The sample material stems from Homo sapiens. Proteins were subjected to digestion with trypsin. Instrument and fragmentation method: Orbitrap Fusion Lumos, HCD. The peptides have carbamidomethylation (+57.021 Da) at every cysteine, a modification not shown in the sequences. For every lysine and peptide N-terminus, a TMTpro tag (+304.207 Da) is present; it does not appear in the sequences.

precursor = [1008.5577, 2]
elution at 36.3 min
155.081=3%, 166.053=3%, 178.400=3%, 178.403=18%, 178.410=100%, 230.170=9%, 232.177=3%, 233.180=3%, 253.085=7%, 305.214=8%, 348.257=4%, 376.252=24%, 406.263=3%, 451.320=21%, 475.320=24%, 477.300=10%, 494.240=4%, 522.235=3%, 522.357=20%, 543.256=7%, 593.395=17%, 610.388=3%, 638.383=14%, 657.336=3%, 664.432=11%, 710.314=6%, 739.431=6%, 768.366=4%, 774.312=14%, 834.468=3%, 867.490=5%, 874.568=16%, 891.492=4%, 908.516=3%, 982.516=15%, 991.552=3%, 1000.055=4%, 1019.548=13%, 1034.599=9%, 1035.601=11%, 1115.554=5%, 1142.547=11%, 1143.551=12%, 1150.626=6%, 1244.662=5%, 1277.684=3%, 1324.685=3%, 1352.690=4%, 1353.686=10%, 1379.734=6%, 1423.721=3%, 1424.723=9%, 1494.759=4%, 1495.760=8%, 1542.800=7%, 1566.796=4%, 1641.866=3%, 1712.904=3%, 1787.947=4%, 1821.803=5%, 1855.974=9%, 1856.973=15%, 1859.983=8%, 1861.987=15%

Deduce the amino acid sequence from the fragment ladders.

For the precursor at m/z 1008.5577 in charge state 2+, the neutral mass is 2015.101 Da.

y series from the C-terminal end, starting value H2O + H+ (19.018):
y1 451.320: +432.302 = K(+304.21)
y2 522.357: +71.037 = A
y3 593.395: +71.038 = A
y4 664.432: +71.037 = A
y6 874.568: +210.136 = a mass that would fit L/I + P
y7 1034.599: +160.031 = C(+57.02)
y9 1277.684: +243.085 = a mass that would fit D + Q, or E + N, or G + W
Step from the final y ion to the whole peptide (MH+): 738.42 = an unresolved gap

b series, N-terminal residue first, counted from a proton (1.007):
b1 376.252: +375.245 = A with the terminal +304.21
b2 475.320: +99.068 = V
b3 638.383: +163.063 = Y
b4 739.431: +101.048 = T
b5 867.490: +128.059 = Q
b6 982.516: +115.026 = D
b7 1142.547: +160.031 = C(+57.02)
b9 1352.690: +210.143 = a mass that would fit L/I + P
b10 1423.721: +71.031 = A
b11 1494.759: +71.038 = A
What is left from the last b ion to MH+ less water: 503.34 = a mass that would fit A + K(+304.21)

Sequence with mass gaps: AVYTQDC<210.143>AAAK.

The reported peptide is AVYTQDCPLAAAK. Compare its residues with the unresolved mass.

PL weighs 210.137, for the gap of 210.143.
Whole peptide: calculated 2015.101 Da, measured 2015.101.

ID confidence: 0.99
Peaks accounted for:
451.32	y1
522.36	y2
593.40	y3
664.43	y4
874.57	y6
1034.60	y7
1277.68	y9
376.25	b1
475.32	b2
638.38	b3
739.43	b4
867.49	b5
982.52	b6
1142.55	b7
1352.69	b9
1423.72	b10
1494.76	b11
348.26	a1
610.39	a3
1324.69	a9
305.21	cleaved tag
1035.60	y7 iso1
1143.55	b7 iso1